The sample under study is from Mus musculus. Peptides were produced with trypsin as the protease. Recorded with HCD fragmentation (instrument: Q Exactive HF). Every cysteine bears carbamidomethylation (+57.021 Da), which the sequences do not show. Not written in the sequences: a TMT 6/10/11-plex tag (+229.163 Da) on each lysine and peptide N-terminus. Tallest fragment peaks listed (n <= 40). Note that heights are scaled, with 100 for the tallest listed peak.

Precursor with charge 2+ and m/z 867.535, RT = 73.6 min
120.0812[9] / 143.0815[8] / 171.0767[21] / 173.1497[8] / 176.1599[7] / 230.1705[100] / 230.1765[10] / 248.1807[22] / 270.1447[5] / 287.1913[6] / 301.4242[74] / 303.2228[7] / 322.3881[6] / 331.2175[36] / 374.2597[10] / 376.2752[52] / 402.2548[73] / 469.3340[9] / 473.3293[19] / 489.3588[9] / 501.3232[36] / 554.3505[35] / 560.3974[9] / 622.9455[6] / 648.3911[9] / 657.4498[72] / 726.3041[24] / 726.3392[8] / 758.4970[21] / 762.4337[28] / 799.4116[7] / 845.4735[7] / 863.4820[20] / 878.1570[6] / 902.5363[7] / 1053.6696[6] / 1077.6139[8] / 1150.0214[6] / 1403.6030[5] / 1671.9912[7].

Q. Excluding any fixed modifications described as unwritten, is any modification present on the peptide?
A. The answer is no.

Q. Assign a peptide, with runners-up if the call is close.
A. TAVFNTLTPAIK
Confidence in the match: 0.99

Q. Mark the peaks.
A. y_1+ +K (376.28), y_2+ +I (489.36), y_3+ +A (560.40), y_4+ +P (657.45), y_5+ +T (758.50), b_1+ +T (331.22), b_2+ +A (402.25), b_3+ +V (501.32), b_4+ +F (648.39), b_5+ +N (762.43), b_6+ +T (863.48), b_8+ +LT (1077.61), b_6-H2O+ (845.47), a_1+ (303.22), a_2+ (374.26), a_3+ (473.33), internal TPA (270.14), immonium F (120.08), intact tag (230.17)

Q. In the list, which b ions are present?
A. b1, b2, b3, b4, b5, b6 and b8.